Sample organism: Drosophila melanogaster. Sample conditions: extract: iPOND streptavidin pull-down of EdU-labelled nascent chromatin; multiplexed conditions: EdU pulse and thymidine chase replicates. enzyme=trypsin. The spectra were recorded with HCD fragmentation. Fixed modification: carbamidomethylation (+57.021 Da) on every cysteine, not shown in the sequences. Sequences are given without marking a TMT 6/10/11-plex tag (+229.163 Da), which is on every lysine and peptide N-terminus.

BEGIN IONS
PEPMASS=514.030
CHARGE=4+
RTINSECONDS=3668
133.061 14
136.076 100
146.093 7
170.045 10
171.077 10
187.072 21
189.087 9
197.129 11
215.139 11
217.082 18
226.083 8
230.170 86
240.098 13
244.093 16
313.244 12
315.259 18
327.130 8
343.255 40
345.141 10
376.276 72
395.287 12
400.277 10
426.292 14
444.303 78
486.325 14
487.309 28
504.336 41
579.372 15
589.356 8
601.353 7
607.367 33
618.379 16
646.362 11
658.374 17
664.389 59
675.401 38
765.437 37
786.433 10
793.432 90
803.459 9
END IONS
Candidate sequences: {"ITYGEITDQQGNQK": "almost certain, 99%"}
Formula: C83[13C]8H147N21[15N]2O30
Explained intensity: 90%
Backbone bonds with an ion: 10 of 13
Source protein: Single-stranded DNA-binding protein, mitochondrial (mtSSB, P54622)
Taxon: Drosophila melanogaster
Neutral mass: 2052.091 Da
Fragment ions: y1 (376.276), y2 (504.336), y3 (618.379), y4 (675.401), y5 (803.459), b1 (343.255), b2 (444.303), b3 (607.367), b4 (664.389), b5 (793.432), y2-H2O (486.325), y2-NH3 (487.309), y3-NH3 (601.353), y4-NH3 (658.374), y5-NH3 (786.433), b2-H2O (426.292), b3-H2O (589.356), a1 (315.259), a3 (579.372), a5 (765.437), internal-GE (187.072), internal-TD-CO (189.087), internal-IT-H2O (197.129), internal-IT (215.139), internal-TD (217.082), internal-DQ (244.093), internal-TDQ-H2O (327.130), internal-TDQ (345.141), imm. Y (136.076), tag ion (230.170)